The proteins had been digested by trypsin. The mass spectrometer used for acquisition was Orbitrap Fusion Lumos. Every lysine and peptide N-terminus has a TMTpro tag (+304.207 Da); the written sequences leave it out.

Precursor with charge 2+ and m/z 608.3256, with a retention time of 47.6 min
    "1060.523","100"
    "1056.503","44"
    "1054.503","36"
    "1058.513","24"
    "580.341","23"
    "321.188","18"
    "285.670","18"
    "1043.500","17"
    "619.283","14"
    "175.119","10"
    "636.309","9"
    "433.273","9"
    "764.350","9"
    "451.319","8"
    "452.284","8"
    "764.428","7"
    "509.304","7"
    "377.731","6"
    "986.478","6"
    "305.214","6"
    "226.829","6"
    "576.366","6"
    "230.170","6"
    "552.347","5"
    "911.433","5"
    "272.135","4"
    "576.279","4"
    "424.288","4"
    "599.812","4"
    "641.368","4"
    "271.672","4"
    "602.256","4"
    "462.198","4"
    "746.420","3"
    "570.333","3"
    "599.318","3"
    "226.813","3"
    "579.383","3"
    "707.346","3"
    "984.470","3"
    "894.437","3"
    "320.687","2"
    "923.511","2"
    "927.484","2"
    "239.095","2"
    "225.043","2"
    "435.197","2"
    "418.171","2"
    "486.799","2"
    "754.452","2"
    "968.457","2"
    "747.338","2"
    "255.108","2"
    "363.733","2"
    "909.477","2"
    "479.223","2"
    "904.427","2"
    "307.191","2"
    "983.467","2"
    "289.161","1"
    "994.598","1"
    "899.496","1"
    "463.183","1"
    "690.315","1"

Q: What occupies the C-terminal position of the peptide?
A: R, arginine.

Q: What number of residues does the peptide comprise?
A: The peptide has 8 residues.

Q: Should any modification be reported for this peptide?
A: No modification to report.

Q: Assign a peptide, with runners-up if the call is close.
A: FGAPSYNR
Confidence in the match: 99%
Other possibilities: n/a

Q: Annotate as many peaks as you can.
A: 175.12 [y1]; 272.14 [y2-NH3]; 289.16 [y2]; 305.21 [intact tag]; 424.29 [a1]; 435.20 [y3-NH3]; 452.28 [b1]; 462.20 [internal PSYN]; 509.30 [b2]; 552.35 [a3]; 580.34 [b3]; 599.32 [prec-H2O^2]; 599.81 [prec-NH3^2]; 619.28 [y5-NH3]; 636.31 [y5]; 690.32 [y6-NH3]; 707.35 [y6]; 746.42 [b5-H2O]; 747.34 [y7-NH3]; 764.43 [b5]; 899.50 [a6]; 909.48 [b6-H2O]; 927.48 [b6]

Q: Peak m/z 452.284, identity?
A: The peak at m/z 452.284 is assigned to b1, which represents the first residue (F), charge 1+.

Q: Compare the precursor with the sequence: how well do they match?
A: Theoretical m/z = 608.3257, thus error = -0.2 ppm.

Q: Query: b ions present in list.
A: b1, b2, b3, b5 and b6.